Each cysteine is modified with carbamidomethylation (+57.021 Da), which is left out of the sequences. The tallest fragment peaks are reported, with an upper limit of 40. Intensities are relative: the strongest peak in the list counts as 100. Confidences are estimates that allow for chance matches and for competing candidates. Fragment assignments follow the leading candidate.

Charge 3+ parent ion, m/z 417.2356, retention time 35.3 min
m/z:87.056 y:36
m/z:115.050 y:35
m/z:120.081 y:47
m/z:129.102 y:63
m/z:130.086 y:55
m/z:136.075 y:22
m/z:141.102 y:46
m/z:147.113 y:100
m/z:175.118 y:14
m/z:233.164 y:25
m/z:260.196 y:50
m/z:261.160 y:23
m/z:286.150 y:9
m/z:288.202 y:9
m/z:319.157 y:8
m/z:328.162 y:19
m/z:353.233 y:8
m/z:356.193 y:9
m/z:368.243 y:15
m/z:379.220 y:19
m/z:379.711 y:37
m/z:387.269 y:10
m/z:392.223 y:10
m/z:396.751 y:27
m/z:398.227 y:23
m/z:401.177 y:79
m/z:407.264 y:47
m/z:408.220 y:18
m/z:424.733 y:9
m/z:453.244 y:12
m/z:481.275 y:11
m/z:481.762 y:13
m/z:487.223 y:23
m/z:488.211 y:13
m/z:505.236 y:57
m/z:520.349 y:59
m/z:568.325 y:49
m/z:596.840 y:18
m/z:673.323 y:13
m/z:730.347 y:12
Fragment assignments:
147.113  y1+ +K
260.196  y2+ +L
407.264  y3+ +F
520.349  y4+ +L
286.150  b2+ +RE
401.177  b3+ +D
488.211  b4+ +S
730.347  b5+ +K(gg)
129.102  y1-H2O+
130.086  y1-NH3+
233.164  int. LF-CO
261.160  int. LF
120.081  imm. F
Putative IDs:
1) REDSK(gg)LFLK 0.99
Chemical formula: C55H92N16O17 | Error: +1.9 ppm | From protein: Large neutral amino acids transporter small subunit 4 (Slc43a2, Q8CGA3) | Taxon: Mus musculus

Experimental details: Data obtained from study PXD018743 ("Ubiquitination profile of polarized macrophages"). Organism of origin: Mus musculus. The sample: material: macrophages; treatment: interleukin-4; extract: K-ε-GG ubiquitin remnant peptide enrichment. The proteins had been digested by trypsin. Fragmentation: HCD; instrument: Q Exactive.